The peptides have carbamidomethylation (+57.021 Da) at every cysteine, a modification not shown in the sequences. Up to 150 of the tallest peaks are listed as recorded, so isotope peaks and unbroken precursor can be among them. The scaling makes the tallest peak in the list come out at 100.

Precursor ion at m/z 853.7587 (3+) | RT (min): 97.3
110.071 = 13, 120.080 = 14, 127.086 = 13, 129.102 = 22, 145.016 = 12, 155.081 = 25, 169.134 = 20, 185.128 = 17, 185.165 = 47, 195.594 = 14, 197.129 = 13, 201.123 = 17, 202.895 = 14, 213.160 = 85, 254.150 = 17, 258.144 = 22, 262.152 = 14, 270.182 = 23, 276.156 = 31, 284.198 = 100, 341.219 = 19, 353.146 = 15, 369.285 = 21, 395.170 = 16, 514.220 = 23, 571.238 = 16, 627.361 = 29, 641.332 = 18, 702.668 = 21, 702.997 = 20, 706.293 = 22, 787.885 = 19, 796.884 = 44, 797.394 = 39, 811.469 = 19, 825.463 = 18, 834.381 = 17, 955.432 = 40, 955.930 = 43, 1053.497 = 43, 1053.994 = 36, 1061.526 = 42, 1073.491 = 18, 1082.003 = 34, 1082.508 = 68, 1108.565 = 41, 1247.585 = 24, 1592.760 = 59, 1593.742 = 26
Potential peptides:
* VLALGPVSDDPFTWNLKDAEDEK	secure, 99%
Modifications: none
Formula: C115H175N27O39
Mass error: +0.1 ppm
Bond coverage: 11 of 22
Order not fixed by the main ion series: V1-L2, P6-V7, S8-D10, P11-T13, N15-L16, D18-D21, E22-K23
Marked peaks:
y2: 276.156
y6: 706.293
y7: 834.381
y9: 1061.526
y10: 1247.585
y13: 1592.760
y13++: 796.884
y16++: 955.432
y18++: 1053.497
y19++: 1082.003
b2: 213.160
b3: 284.198
y1-H2O: 129.102
y2-H2O: 258.144
y13-H2O++: 787.885
y19-NH3++: 1073.491
a2: 185.165
internal-GP-CO: 127.086
internal-GP: 155.081
internal-PV-CO: 169.134
internal-LA: 185.128
internal-PV: 197.129
internal-GPV: 254.150
internal-PVSDD: 514.220
F immonium: 120.080
y16++ iso1: 955.930
y18++ iso1: 1053.994
y19++ iso1: 1082.508

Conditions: This one is from Toxoplasma gondii ME49. Recorded for this sample: strain: ME49; extract: in-gel tryptic digest. Digestion enzyme: trypsin. Data were collected on Orbitrap Eclipse.